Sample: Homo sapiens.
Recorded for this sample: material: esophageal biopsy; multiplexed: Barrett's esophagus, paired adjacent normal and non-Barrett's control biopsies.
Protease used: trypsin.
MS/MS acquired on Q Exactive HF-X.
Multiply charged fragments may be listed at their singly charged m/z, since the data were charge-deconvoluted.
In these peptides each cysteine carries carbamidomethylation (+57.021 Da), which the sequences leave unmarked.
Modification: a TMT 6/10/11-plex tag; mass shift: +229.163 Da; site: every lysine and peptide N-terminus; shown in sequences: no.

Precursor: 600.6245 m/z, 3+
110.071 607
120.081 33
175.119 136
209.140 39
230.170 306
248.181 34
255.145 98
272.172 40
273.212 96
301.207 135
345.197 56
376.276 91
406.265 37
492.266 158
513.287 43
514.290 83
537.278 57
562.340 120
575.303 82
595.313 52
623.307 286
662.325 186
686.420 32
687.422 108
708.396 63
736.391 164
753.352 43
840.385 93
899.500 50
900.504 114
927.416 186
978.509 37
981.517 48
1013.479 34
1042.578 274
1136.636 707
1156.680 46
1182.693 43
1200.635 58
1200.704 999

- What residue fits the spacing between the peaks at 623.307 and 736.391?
  The gap amounts to 113.084; the matching residue is leucine or isoleucine (L/I) at residue mass 113.084.

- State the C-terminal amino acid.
  That is arginine (R).

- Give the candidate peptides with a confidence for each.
  DFMLHSSSEYAQR
Assignment confidence: 0.99

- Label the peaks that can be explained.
  175.119 -> y1, 537.278 -> y4, 753.352 -> y6, 840.385 -> y7, 927.416 -> y8, 345.197 -> b1, 492.266 -> b2, 623.307 -> b3, 736.391 -> b4, 595.313 -> a3, 708.396 -> a4, 110.071 -> immonium H, 120.081 -> immonium F, 230.170 -> whole tag